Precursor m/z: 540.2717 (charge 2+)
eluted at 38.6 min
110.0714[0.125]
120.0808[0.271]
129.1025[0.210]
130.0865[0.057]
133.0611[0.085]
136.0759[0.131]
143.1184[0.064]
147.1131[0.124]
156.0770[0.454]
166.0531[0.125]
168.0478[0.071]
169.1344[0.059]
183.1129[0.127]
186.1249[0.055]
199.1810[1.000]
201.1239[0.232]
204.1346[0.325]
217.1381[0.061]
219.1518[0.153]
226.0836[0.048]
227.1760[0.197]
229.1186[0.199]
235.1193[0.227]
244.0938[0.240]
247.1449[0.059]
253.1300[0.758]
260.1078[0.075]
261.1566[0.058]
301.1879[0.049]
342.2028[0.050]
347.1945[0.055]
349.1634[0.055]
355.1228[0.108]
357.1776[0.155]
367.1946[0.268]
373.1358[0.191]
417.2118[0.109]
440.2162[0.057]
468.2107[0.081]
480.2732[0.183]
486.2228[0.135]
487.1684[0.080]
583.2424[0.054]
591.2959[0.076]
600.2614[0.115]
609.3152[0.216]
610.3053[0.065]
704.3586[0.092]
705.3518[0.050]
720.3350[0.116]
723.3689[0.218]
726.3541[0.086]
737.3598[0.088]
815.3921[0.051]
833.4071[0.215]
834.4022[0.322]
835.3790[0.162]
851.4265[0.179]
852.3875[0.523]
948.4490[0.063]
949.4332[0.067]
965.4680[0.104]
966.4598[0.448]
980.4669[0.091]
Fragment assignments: 147.1131: y1 +K; 261.1566: y2 +N; 833.4071: y7; 417.2118: y7(2+); 980.4669: y8 +F; 247.1449: b2 +VF; 704.3586: b6; 129.1025: y1-H2O; 130.0865: y1-NH3; 815.3921: y7-H2O; 219.1518: a2; 120.0808: immonium F
Sequence: VFETNLDNK
Confidence in the match: 75%
Neutral mass: 1078.529 Da

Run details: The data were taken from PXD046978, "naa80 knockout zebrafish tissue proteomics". The material is from Danio rerio. Recorded for this sample: material: gut; genotype: wild type. The proteins were cleaved with trypsin. Instrument and fragmentation method: Orbitrap Exploris 480, HCD.